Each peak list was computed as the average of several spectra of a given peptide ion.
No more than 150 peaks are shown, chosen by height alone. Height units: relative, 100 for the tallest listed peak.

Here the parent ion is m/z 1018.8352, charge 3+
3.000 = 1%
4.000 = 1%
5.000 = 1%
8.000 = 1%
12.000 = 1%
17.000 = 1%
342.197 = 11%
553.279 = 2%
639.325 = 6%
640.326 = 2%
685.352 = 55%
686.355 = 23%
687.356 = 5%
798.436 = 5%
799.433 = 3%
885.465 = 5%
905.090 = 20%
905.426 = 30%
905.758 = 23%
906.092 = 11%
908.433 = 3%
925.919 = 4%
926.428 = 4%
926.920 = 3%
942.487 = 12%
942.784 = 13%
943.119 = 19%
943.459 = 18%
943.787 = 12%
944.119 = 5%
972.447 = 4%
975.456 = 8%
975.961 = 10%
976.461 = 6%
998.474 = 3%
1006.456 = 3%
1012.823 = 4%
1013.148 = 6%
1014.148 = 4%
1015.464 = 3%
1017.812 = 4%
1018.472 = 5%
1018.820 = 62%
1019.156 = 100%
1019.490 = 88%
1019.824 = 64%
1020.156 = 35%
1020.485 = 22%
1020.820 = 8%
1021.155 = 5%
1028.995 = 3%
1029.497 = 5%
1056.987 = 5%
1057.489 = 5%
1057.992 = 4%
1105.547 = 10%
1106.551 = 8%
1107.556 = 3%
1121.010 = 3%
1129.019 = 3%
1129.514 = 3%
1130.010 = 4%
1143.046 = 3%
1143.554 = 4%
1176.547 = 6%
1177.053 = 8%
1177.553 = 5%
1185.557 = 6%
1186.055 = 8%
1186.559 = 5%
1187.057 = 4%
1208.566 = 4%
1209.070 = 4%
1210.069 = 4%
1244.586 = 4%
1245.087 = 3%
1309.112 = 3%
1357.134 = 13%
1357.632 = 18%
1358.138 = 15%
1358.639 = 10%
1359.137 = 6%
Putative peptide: VELPEAMDILEIDHNMVYGSIPAAAAER 90%
Calculated mass: 3053.4838 Da | Bond coverage: 12 of 27 | Residues whose order the peaks leave open: V1-E2, P4-A6, D8-I9, E11-M16, P22-R28
Annotation:
y7: 685.352
y8: 798.436
y9: 885.465
y10: 942.487
y11: 1105.547
y11++: 553.279
y18++: 972.447
y19++: 1028.995
y21++: 1143.046
y22++: 1208.566
y25++: 1357.134
y25+++: 905.090
y26+++: 942.784
b3: 342.197
b6: 639.325
b9: 998.474
b16++: 925.919
b17++: 975.456
b18++: 1056.987
b20++: 1129.019
b21++: 1185.557
b21-H2O++: 1176.547
precursor-H2O+++: 1012.823
precursor+++: 1018.820
b6 M+1: 640.326
y7 M+1: 686.355
y7 M+2: 687.356
y8 M+1: 799.433
y25+++ M+1: 905.426
y25+++ M+2: 905.758
y25+++ M+3: 906.092
b16++ M+1: 926.428
b16++ M+2: 926.920
y26+++ M+1: 943.119
y26+++ M+2: 943.459
y26+++ M+3: 943.787
b17++ M+1: 975.961
b17++ M+2: 976.461
precursor-H2O+++ M+1: 1013.148
precursor+++ M+1: 1019.156
precursor+++ M+2: 1019.490
precursor+++ M+3: 1019.824
y19++ M+1: 1029.497
b18++ M+1: 1057.489
b18++ M+2: 1057.992
y11 M+1: 1106.551
y11 M+2: 1107.556
b20++ M+1: 1129.514
b20++ M+2: 1130.010
y21++ M+1: 1143.554
b21-H2O++ M+1: 1177.053
b21-H2O++ M+2: 1177.553
b21++ M+1: 1186.055
b21++ M+2: 1186.559
b21++ M+3: 1187.057
y22++ M+1: 1209.070
y25++ M+1: 1357.632
y25++ M+2: 1358.138
y25++ M+3: 1358.639

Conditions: The sample was sourced from Zea mays. The method of fragmentation was CID.